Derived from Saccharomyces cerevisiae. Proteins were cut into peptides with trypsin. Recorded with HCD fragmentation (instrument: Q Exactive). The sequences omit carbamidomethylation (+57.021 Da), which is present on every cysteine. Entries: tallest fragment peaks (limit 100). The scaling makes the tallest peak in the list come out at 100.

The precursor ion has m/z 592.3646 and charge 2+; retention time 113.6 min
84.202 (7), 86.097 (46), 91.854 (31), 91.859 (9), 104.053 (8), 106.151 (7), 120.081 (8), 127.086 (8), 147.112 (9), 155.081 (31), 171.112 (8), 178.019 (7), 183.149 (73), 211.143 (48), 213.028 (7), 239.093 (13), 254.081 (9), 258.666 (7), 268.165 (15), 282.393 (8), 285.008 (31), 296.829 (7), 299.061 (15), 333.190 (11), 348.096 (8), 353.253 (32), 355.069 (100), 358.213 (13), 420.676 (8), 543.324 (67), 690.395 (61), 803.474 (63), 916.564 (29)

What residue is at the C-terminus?
Lysine (K)

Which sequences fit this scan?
{"LGPLIFPLWK": "very strong"}

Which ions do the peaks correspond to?
543.324: y4, 803.474: y6, 690.395: y5, 86.097: immonium L/I, 916.564: y7, 268.165: b3, 358.213: internal-IFP, 333.190: y2, 147.112: y1, 120.081: immonium F, 171.112: b2